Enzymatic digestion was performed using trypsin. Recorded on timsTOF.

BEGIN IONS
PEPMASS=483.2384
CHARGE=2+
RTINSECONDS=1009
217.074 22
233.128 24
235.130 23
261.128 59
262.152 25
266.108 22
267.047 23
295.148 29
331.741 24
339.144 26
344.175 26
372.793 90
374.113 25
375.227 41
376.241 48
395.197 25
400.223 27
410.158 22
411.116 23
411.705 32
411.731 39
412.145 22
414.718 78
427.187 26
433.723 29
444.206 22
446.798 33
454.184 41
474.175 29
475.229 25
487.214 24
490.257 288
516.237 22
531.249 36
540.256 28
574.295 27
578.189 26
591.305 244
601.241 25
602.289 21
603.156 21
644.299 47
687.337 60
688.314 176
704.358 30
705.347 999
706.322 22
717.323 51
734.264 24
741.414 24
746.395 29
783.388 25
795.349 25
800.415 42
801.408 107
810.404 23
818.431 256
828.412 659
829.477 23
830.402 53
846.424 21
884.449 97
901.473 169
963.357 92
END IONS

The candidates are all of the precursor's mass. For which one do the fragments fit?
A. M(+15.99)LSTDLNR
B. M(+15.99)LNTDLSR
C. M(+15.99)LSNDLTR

Choice B (M(+15.99)LNTDLSR).

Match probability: 99%
Identified fragments:
262.152: y2
375.227: y3
490.257: y4
591.305: y5
705.347: y6
818.431: y7
261.128: b2
687.337: y6-H2O
688.314: y6-NH3
344.175: y6-H2O++
800.415: y7-H2O
801.408: y7-NH3
233.128: a2
444.206: int(LNTD)